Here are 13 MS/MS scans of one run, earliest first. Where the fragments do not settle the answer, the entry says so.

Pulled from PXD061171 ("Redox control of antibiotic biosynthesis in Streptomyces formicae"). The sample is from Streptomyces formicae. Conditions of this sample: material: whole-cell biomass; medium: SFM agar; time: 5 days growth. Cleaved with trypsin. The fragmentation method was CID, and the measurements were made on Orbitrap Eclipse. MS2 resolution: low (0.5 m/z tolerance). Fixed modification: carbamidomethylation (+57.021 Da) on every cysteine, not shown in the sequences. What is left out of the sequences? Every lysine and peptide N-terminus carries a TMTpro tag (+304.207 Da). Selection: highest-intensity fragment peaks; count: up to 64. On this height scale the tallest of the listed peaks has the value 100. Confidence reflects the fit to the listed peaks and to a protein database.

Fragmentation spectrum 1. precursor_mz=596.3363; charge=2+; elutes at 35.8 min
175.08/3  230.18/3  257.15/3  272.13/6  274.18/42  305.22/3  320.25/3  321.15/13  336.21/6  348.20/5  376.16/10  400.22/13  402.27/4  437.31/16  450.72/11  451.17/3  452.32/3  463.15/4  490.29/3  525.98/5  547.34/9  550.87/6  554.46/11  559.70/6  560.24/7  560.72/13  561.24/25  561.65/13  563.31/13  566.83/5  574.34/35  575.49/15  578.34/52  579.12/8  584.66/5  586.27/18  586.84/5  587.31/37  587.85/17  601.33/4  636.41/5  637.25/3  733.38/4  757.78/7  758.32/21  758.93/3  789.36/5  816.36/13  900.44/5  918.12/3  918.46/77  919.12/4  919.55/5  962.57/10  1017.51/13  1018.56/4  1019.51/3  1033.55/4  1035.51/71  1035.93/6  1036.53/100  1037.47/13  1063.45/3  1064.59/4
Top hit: APGASTEVR (45%); alternatively anything else (55%)
What each peak is: 175.08 y_1, 274.18 y_2, 816.36 y_8, 376.16 b_1, 601.33 b_4, 789.36 b_6, 918.46 b_7, 1017.51 b_8, 257.15 y_2-NH3, 900.44 b_7-H2O, 348.20 a_1, 587.31 parent-H2O++, 1018.56 b_8 13C

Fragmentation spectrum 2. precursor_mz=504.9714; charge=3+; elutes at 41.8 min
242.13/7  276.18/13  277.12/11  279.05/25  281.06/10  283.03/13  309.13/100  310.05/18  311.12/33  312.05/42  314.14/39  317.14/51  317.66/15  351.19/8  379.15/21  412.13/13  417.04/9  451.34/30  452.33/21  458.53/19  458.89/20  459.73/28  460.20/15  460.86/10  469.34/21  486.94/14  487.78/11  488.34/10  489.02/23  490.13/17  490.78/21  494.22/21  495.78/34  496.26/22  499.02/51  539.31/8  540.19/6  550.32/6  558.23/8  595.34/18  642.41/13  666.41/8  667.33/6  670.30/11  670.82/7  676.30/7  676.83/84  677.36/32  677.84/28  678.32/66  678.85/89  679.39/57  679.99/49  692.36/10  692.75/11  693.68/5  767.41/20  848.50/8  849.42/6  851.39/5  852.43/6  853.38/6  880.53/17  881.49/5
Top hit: RGDLTASGK (65%); alternatively anything else (35%)
What each peak is: 451.34 y_1, 595.34 y_3, 666.41 y_4, 767.41 y_5, 880.53 y_6, 317.14 b_3++, 459.73 b_6++, 881.49 y_6 13C

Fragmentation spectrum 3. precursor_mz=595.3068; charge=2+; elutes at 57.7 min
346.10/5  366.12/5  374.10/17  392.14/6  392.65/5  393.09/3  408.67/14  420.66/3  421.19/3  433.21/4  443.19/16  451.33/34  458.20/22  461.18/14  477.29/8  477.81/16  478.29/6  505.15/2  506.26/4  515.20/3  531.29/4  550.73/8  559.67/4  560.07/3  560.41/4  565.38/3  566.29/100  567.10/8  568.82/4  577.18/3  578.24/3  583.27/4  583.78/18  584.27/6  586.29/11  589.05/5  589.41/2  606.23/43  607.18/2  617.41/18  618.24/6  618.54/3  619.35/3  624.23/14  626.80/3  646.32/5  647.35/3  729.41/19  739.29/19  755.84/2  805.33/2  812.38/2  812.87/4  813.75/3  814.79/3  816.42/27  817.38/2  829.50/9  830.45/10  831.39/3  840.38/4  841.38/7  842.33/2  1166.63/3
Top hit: no peptide assigned

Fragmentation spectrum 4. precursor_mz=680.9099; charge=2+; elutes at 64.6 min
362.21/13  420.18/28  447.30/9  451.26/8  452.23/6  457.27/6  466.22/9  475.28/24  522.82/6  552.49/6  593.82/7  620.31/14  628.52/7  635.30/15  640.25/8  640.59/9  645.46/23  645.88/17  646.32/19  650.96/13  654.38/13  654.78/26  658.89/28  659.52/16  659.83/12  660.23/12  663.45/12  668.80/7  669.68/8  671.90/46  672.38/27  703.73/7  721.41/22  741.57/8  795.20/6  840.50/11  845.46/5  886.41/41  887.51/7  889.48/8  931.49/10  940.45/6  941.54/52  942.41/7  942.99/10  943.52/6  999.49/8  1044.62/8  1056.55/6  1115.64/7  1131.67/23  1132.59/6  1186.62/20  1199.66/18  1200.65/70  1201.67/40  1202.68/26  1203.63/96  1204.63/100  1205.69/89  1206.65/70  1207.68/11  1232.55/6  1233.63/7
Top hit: DTVTPILAAR (99%)
Calculated monoisotopic mass: 1359.8047 Da; Error: +0.4 ppm; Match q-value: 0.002
What each peak is: 640.25 y_6, 741.57 y_7, 840.50 y_8, 941.54 y_9, 420.18 b_1, 620.31 b_3, 721.41 b_4, 931.49 b_6, 1044.62 b_7, 1115.64 b_8, 1186.62 b_9, 362.21 y_7-H2O++, 671.90 parent-H2O++, 942.41 y_9 13C

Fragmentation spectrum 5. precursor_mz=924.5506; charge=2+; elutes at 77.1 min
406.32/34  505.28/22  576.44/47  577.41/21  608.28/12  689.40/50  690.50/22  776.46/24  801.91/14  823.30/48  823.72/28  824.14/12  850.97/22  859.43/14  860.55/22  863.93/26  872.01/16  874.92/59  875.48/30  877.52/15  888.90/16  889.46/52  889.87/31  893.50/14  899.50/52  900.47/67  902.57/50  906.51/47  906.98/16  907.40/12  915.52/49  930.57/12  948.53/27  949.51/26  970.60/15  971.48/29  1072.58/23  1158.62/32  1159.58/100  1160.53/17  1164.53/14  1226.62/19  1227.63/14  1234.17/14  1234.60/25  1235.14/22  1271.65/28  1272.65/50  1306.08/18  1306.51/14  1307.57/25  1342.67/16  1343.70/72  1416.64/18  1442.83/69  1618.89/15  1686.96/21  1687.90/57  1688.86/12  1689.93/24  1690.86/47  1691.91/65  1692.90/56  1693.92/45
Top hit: no confident match

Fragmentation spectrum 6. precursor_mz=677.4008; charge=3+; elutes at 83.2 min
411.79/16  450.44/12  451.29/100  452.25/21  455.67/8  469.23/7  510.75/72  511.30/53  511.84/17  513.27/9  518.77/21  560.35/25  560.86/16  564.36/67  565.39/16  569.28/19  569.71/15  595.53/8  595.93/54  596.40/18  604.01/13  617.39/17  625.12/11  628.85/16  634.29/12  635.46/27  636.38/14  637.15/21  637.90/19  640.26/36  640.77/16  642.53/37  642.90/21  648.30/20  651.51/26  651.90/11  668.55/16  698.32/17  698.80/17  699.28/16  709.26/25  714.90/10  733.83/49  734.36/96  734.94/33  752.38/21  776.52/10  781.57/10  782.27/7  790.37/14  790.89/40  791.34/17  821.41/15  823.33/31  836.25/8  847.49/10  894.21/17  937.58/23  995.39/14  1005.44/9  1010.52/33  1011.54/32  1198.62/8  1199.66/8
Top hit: unidentified

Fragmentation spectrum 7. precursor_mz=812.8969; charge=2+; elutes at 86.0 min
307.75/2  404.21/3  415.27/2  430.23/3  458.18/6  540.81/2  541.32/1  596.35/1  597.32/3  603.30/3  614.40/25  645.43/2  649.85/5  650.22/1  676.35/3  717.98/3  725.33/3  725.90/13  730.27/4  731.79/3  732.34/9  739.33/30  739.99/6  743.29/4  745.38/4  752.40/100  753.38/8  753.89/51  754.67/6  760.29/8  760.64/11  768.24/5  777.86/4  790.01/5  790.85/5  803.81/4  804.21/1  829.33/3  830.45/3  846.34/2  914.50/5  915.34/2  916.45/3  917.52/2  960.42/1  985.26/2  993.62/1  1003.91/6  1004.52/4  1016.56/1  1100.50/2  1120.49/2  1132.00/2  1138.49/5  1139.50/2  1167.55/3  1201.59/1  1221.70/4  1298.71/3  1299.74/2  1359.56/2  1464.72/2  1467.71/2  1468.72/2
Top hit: unassigned

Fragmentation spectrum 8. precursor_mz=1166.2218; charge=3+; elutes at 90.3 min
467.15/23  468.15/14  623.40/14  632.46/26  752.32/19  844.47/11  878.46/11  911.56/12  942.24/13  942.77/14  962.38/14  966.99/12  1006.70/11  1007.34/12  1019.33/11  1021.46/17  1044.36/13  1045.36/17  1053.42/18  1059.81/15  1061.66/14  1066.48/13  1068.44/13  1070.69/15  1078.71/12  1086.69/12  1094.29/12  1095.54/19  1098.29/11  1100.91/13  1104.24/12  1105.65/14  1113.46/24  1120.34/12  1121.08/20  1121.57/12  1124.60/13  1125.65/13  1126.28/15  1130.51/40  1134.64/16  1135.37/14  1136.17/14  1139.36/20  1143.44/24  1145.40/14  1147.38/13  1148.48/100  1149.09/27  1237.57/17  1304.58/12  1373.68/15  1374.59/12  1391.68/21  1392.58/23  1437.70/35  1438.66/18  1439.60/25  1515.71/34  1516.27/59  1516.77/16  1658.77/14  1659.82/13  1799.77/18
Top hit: no peptide assigned

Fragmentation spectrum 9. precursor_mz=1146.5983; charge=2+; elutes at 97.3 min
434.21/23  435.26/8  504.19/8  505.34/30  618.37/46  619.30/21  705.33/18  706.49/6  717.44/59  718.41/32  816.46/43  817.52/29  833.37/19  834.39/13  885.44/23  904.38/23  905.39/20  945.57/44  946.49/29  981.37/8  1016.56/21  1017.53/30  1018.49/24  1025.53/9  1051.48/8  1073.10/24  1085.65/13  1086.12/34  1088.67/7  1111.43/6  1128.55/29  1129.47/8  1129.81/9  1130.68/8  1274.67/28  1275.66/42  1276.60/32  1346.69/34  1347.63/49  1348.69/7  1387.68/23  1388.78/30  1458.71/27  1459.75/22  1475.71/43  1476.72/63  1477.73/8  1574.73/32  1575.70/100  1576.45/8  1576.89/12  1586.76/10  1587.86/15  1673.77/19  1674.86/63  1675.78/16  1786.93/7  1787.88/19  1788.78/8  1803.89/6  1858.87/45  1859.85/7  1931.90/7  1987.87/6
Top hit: unidentified

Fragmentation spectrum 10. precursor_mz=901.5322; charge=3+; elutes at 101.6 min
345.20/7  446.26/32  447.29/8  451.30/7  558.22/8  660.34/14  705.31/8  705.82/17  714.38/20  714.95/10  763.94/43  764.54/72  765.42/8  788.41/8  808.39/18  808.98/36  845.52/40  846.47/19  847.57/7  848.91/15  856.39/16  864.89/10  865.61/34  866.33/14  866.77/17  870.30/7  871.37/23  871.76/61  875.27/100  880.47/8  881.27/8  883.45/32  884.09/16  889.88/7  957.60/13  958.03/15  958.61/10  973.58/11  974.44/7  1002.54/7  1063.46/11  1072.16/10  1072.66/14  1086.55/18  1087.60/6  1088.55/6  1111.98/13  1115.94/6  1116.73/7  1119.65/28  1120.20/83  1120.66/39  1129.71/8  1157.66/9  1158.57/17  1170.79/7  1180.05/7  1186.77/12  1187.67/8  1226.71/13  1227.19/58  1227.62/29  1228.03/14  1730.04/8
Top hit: unidentified

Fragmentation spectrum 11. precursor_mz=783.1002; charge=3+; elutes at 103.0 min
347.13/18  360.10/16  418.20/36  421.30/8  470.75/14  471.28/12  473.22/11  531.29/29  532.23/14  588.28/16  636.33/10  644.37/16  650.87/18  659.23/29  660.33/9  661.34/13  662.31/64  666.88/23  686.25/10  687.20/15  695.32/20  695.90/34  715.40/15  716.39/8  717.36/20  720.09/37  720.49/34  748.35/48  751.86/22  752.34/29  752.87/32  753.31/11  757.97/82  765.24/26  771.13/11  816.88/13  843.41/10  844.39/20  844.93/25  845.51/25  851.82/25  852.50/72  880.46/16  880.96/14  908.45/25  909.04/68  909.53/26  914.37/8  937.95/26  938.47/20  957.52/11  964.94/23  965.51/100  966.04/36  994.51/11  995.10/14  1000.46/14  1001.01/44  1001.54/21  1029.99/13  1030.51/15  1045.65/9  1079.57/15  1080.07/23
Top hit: unknown

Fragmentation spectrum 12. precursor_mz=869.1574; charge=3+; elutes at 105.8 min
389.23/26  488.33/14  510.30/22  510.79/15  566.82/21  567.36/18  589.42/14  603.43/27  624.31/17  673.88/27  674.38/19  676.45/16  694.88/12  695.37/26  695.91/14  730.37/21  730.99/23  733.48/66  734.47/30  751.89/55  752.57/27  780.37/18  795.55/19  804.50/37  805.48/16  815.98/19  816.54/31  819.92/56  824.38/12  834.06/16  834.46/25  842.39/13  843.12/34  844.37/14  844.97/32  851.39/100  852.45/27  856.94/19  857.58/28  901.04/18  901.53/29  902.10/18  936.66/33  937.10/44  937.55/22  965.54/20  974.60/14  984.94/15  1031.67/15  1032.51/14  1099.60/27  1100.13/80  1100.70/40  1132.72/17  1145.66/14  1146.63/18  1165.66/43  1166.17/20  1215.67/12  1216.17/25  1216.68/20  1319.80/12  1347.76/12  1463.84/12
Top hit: no peptide assigned

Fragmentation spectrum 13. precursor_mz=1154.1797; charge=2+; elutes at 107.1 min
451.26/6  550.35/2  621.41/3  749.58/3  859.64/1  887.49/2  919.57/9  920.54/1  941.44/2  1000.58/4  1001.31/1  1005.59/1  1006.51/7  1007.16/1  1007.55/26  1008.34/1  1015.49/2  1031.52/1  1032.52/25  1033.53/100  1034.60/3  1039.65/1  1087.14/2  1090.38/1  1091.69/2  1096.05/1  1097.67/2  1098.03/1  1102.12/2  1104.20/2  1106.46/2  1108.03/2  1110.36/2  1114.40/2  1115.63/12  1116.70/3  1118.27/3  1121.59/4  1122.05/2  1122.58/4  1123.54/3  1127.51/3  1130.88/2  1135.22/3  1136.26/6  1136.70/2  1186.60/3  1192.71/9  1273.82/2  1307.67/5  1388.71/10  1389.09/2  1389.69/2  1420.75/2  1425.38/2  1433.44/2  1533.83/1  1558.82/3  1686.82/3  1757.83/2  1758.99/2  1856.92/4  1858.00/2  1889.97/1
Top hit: LLNELLDASNGLGAAVK selected as M+1 (80%); alternatively anything else (20%)
What each peak is: 451.26 y_1, 550.35 y_2, 621.41 y_3, 749.58 y_5, 919.57 y_7, 1033.53 y_8, 887.49 b_5, 1000.58 b_6, 1115.63 b_7, 1186.60 b_8, 1273.82 b_9, 920.54 y_7 13C, 1034.60 y_8 13C, 1116.70 b_7 13C